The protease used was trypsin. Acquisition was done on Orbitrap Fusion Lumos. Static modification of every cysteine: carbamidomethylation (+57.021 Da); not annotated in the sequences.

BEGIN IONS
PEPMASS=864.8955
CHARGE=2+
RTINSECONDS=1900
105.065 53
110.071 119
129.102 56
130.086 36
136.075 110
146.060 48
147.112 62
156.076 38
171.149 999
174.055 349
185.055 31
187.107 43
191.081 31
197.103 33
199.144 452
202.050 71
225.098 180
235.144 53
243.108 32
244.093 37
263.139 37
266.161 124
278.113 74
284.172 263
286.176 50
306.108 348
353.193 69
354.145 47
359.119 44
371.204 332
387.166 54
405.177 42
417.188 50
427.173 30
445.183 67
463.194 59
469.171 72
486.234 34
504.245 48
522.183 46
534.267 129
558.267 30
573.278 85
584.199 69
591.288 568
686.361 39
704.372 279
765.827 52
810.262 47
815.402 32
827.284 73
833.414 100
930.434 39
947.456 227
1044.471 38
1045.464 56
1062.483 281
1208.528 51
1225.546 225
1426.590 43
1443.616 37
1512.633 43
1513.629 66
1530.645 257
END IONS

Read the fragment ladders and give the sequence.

Precursor neutral mass is 1727.776 Da (m/z 864.8955, charge state 2+).

y series, C-terminal end first, starting from the mass of water plus a proton (19.018):
y1 147.112: +128.094 = K
y2 284.172: +137.060 = H
y3 371.204: +87.032 = S
y4 534.267: +163.063 = Y
y5 591.288: +57.021 = G
y6 704.372: +113.084 = L/I
y7 833.414: +129.042 = E
y8 947.456: +114.042 = N
y9 1062.483: +115.027 = D
y10 1225.546: +163.063 = Y
y 1443.616: +218.070 = a gap, perhaps A + M(+15.99), or M + S
y 1530.645: +87.029 = S
From the last y ion to the whole peptide (MH+): 198.14 = possibly V + V

b ladder, read from the N-terminal end, beginning with a proton (1.007):
b2 199.144: +198.137 = possibly V + V
b3 286.176: +87.032 = S
b 504.245: +218.069 = a gap, perhaps A + M(+15.99), or M + S

So far the sequence reads [gap 198.137]S[gap 218.069]YDNELGYSHK, with masses in place of the unread parts. L = Leu or Ile.

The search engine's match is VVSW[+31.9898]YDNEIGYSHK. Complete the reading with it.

- VV: calculated 198.137, observed 198.137
- W[+31.9898]: calculated 218.069, observed 218.069
Peptide mass: 1727.779 Da (calculated).

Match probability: 90%
Peak annotations: 110.07 -> H immonium, 129.10 -> y(1)-H2O, 130.09 -> y(1)-NH3, 136.08 -> Y immonium, 147.11 -> y(1), 171.15 -> a(2), 187.11 -> VS internal, 197.10 -> SH-CO internal, 199.14 -> b(2), 225.10 -> SH internal, 244.09 -> NE internal, 266.16 -> y(2)-H2O, 278.11 -> SW[+31.9898]-CO internal, 284.17 -> y(2), 286.18 -> b(3), 306.11 -> SW[+31.9898] internal, 353.19 -> y(3)-H2O, 359.12 -> DNE internal, 371.20 -> y(3), 387.17 -> VSW[+31.9898]-H2O internal, 405.18 -> VSW[+31.9898] internal, 445.18 -> GYSH internal, 469.17 -> SW[+31.9898]Y internal, 486.23 -> b(4)-H2O, 504.25 -> b(4), 522.18 -> YDNE internal, 534.27 -> y(4), 573.28 -> y(5)-H2O, 584.20 -> SW[+31.9898]YD internal, 591.29 -> y(5), 686.36 -> y(6)-H2O, 704.37 -> y(6), 765.83 -> y(12)++, 815.40 -> y(7)-H2O, 833.41 -> y(7), 930.43 -> y(8)-NH3, 947.46 -> y(8), 1044.47 -> y(9)-H2O, 1045.46 -> y(9)-NH3, 1062.48 -> y(9), 1208.53 -> y(10)-NH3, 1225.55 -> y(10), 1426.59 -> y(11)-NH3, 1443.62 -> y(11), 1512.63 -> y(12)-H2O, 1513.63 -> y(12)-NH3, 1530.65 -> y(12)